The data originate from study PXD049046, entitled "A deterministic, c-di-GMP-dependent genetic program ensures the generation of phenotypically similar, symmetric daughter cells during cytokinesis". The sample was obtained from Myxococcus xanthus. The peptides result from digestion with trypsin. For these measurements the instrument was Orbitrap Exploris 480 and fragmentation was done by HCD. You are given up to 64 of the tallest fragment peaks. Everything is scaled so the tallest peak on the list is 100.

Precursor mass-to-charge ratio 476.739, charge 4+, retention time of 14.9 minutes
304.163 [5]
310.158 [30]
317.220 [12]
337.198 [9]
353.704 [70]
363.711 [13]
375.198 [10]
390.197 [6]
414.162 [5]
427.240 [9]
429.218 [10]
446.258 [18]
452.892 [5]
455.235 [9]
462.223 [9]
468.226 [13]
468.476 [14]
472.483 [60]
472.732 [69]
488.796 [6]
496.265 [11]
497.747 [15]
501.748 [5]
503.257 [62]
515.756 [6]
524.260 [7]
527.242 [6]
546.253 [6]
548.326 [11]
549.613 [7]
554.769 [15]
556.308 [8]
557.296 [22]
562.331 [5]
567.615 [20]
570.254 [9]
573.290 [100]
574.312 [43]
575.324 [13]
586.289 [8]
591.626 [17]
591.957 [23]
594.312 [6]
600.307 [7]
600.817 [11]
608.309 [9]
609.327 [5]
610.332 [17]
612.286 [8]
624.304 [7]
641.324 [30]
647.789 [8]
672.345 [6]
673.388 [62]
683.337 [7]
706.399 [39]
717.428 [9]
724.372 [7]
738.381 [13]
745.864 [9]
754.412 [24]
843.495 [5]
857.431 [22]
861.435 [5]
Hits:
- WARPVADNHK[Biotin]GAAER [high, 90%]
Mods: biotinylation on K10; Monoisotopic mass: 1902.9271 Da; Explained intensity: 37%; Order not shown by the fragments: P4-A6, G11-A12, E14-R15
What each peak is: 304.163: y2 | 375.198: y3 | 503.257: y5 | 857.431: y6 | 429.218: y6²⁺ | 497.747: y7²⁺ | 554.769: y8²⁺ | 612.286: y9²⁺ | 745.864: y12²⁺ | 549.613: y13³⁺ | 573.290: y14³⁺ | 524.260: b9²⁺ | 546.253: y8-NH3²⁺ | 390.197: b7-NH3²⁺ | 472.483: precursor-NH3⁴⁺ | 472.732: precursor-NH3⁴⁺ isotope